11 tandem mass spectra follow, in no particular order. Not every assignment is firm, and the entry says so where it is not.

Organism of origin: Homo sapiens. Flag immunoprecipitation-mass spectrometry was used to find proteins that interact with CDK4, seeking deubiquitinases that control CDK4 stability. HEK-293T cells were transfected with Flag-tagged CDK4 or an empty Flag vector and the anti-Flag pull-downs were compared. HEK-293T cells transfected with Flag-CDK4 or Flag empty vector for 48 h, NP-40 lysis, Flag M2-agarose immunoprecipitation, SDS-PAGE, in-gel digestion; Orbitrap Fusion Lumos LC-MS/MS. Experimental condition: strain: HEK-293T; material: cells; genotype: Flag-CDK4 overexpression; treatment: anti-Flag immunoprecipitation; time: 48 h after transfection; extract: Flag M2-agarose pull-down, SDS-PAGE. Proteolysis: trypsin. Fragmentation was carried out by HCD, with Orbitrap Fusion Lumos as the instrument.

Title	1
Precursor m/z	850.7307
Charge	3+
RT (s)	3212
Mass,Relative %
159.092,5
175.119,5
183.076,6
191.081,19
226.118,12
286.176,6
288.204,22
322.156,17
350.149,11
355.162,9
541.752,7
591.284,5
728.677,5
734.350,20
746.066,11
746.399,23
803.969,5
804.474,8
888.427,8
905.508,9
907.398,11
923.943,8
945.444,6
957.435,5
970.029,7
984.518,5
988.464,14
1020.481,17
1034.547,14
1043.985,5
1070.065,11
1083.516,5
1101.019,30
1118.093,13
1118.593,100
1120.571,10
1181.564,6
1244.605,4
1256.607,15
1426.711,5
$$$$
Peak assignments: 175.119 (y1); 288.204 (y2); 907.398 (y7); 1020.481 (y8); 1256.607 (y10); 1426.711 (y12); 888.427 (y15(2+)); 923.943 (y16(2+)); 988.464 (y17(2+)); 1101.019 (y19(2+)); 734.350 (y19(3+)); 350.149 (b2); 1043.985 (y18-NH3(2+)); 957.435 (b16-H2O(2+)); 322.156 (a2); 355.162 (internal PQE); 159.092 (imm. W)
Putative IDs:
* YWPQEAGEYAVHVLC[Propionamide]NSEDIR	70%
Measured neutral mass: 2549.170 Da

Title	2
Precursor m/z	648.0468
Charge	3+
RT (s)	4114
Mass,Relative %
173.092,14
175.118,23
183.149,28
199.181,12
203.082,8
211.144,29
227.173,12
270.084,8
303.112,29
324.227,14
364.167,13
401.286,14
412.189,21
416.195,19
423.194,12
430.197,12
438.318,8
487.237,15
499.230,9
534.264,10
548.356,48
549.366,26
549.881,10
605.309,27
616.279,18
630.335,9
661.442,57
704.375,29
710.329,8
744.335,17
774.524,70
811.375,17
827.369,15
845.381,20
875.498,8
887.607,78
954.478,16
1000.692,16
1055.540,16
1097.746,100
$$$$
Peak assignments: 175.118 (y1); 401.286 (y3); 548.356 (y4); 661.442 (y5); 774.524 (y6); 887.607 (y7); 1000.692 (y8); 1097.746 (y9); 303.112 (b3); 416.195 (b4); 487.237 (b5); 616.279 (b6); 744.335 (b7); 845.381 (b8); 827.369 (b8-H2O); 183.149 (internal PI-CO); 199.181 (internal IL-CO); 211.144 (internal PI); 227.173 (internal IL); 324.227 (internal PIL)
Putative IDs:
* C[Propionamide]GAIAEQTPILLLFLLR	70%
Measured neutral mass: 1941.119 Da

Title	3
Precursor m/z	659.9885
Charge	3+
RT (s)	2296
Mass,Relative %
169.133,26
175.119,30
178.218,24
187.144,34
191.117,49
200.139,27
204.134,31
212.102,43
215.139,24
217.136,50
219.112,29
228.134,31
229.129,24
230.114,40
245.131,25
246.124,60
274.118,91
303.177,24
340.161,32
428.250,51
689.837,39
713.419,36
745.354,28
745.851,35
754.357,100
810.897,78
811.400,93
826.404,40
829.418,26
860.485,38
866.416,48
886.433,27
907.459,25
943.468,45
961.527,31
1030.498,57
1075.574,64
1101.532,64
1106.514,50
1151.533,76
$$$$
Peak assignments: 907.459 (y7); 1151.533 (y9); 689.837 (y11(2+)); 754.357 (y12(2+)); 810.897 (y13(2+)); 230.114 (b3); 745.354 (b13(2+)); 745.851 (y12-NH3(2+)); 866.416 (y14-NH3(2+)); 212.102 (b3-H2O); 340.161 (b4-H2O); 811.400 (y13(2+)+i)
Putative IDs:
* AGTQIENIDEDFRD[Carbamidomethyl]GLK	10%
* AGTQIENIDEDFRDGLK[Carbamidomethyl]	10%
* AGTQIENIDED[Carbamidomethyl]FRDGLK	10%
Too few site-determining ions to place the modification firmly.
Measured neutral mass: 1976.944 Da

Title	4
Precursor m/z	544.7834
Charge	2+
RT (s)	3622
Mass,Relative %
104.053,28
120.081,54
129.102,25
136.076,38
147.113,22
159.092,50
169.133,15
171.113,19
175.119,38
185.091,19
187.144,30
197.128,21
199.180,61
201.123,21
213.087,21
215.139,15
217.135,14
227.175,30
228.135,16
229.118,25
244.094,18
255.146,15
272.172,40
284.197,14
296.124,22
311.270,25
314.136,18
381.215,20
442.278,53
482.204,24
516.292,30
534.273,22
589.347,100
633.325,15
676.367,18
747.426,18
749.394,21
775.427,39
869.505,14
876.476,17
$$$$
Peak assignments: 175.119 (y1); 272.172 (y2); 442.278 (y4); 589.347 (y5); 775.427 (y6); 876.476 (y7); 213.087 (b2); 314.136 (b3); 255.146 (y2-NH3); 296.124 (b3-H2O); 482.204 (b4-H2O); 185.091 (a2); 171.113 (internal GI); 120.081 (imm. F); 159.092 (imm. W)
Putative IDs:
* [Formyl]-SPTWFGIPR	85%
Protein match: General transcription factor II-I (GTF2I, P78347) | Measured neutral mass: 1087.552 Da

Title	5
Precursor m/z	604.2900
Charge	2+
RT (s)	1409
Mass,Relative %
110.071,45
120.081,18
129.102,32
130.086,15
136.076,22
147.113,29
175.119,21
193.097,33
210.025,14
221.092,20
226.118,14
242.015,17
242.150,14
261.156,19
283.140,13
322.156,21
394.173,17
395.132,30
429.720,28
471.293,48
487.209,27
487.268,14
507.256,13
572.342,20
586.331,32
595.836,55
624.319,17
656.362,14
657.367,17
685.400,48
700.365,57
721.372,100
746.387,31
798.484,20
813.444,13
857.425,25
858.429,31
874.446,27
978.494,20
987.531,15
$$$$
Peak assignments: 147.113 (y1); 624.319 (y5); 721.372 (y6); 858.429 (y7); 429.720 (y7(2+)); 487.209 (b3); 129.102 (y1-H2O); 130.086 (y1-NH3); 322.156 (a2); 110.071 (imm. H); 120.081 (imm. F); 136.076 (imm. Y)
Putative IDs:
* WYHPGC[Propionamide]FVK	70%
Measured neutral mass: 1206.565 Da

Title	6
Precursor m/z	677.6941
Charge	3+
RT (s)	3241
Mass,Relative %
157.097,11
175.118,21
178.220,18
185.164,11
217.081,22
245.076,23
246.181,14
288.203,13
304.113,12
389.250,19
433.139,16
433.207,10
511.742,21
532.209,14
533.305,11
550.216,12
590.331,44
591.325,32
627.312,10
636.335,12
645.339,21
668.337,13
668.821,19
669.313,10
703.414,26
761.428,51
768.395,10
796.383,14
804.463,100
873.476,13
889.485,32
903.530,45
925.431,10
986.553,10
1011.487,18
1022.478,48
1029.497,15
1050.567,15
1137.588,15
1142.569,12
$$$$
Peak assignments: 175.118 (y1); 288.203 (y2); 389.250 (y3); 591.325 (y4); 761.428 (y6); 889.485 (y7); 768.395 (b7); 1029.497 (b10); 1142.569 (b11); 1011.487 (b10-H2O); 627.312 (b12-NH3(2+)); 157.097 (a2)
Putative IDs:
* SPVFSHLSSSLQGLW[Oxidation]TIR	40%
Measured neutral mass: 2030.060 Da

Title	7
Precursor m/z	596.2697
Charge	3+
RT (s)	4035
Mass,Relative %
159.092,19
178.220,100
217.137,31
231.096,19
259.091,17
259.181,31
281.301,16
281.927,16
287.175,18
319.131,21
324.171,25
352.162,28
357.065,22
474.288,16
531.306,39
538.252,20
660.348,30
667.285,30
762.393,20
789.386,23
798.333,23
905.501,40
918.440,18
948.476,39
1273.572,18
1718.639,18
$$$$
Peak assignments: 474.288 (y3); 531.306 (y4); 660.348 (y5); 789.386 (y6); 918.440 (y7); 352.162 (b2); 538.252 (b3); 667.285 (b4); 798.333 (b5); 324.171 (a2); 159.092 (imm. W)
Putative IDs:
* [Carbamidomethyl]-FFWEMAEEEGWIR	75%
Measured neutral mass: 1785.787 Da

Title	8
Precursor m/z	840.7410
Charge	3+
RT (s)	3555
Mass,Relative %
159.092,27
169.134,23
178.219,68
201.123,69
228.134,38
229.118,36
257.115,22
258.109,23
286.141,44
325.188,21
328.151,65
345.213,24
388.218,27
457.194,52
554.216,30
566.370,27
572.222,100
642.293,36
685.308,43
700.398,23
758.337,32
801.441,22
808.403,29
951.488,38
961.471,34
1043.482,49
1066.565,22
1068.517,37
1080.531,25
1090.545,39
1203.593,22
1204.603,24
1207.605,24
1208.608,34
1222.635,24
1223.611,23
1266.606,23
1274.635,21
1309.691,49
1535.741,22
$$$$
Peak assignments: 345.213 (y3); 1068.517 (y18(2+)); 229.118 (b2); 286.141 (b3); 201.123 (a2); 159.092 (imm. W)
Putative IDs:
* DLGVTD[Methyl]VLC[Carbamidomethyl]EAC[Carbamidomethyl]DQLGWTKPTK	10%
* DLGVTDVLC[Carbamidomethyl]EAC[Carbamidomethyl]D[Methyl]QLGWTKPTK	10%
* DLGVTDVLC[Carbamidomethyl]E[Methyl]AC[Carbamidomethyl]DQLGWTKPTK	10%
* DLGVTDVLC[Carbamidomethyl]EAC[Carbamidomethyl]DQLGWTK[Methyl]PTK	5%
Too few site-determining ions to place the modification firmly.
Measured neutral mass: 2519.201 Da

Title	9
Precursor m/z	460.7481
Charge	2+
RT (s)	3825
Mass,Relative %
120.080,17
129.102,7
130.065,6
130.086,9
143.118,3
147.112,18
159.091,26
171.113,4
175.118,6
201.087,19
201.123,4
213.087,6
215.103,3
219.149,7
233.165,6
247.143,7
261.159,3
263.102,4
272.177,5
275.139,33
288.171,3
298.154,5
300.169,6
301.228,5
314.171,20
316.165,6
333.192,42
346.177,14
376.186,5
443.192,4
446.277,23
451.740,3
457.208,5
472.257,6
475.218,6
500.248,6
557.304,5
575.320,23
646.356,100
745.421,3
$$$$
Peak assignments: 147.112 (y1); 333.192 (y2); 446.277 (y3); 575.320 (y4); 646.356 (y5); 745.421 (y6); 275.139 (b2); 346.177 (b3); 475.218 (b4); 129.102 (y1-H2O); 130.086 (y1-NH3); 316.165 (y2-NH3); 557.304 (y4-H2O); 457.208 (b4-H2O); 247.143 (a2); 451.740 (p-H2O(2+)); 143.118 (internal VA-CO); 171.113 (internal VA); 201.087 (internal AE); 272.177 (internal LW-CO); 300.169 (internal LW); 314.171 (internal AEL); 500.248 (internal AELW); 120.080 (imm. F); 159.091 (imm. W)
Putative IDs:
* [Formyl]-FVAELWK	90%
Protein match: Myosin-10 (MYH10, P35580) | Measured neutral mass: 919.482 Da

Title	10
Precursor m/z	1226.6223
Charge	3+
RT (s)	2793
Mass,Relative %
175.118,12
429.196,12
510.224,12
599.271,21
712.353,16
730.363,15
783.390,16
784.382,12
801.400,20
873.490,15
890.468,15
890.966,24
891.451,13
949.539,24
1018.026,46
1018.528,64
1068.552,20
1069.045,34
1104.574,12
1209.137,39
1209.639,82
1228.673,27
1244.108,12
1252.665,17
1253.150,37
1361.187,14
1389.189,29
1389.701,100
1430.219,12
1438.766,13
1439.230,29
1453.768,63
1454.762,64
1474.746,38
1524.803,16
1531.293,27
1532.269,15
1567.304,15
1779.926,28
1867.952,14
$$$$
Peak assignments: nothing assigned
Putative IDs: no peptide assigned
Measured neutral mass: 3676.845 Da

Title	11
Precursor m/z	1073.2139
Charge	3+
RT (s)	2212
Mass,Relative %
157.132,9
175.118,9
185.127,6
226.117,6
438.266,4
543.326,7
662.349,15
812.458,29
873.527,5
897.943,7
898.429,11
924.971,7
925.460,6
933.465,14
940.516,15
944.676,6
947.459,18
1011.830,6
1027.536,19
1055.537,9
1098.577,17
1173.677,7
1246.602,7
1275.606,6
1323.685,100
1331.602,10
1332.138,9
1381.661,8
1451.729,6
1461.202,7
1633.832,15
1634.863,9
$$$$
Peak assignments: 175.118 (y1); 543.326 (y5); 812.458 (y8); 940.516 (y10); 1027.536 (y11); 1098.577 (y12); 1323.685 (y14); 662.349 (y14(2+)); 1633.832 (y18); 1332.138 (y27(2+)); 1381.661 (y28(2+)); 1011.830 (y31(3+)); 185.127 (b2); 898.429 (b18(2+)); 438.266 (b5-H2O); 1451.729 (b14-H2O); 157.132 (a2); 226.117 (internal PQ)
Putative IDs:
* ALLGTVN[Deamidated]GGPQHWHDGPGVPQASGAPATPSALR	55%
* ALLGTVNGGPQHWHDGPGVPQASGAPATPSALR as its M+1 isotope	15%
* ALLGTVNGGPQ[Deamidated]HWHDGPGVPQASGAPATPSALR	15%
Protein match: Zinc transporter ZIP1 (SLC39A1, Q9NY26) | Measured neutral mass: 3216.620 Da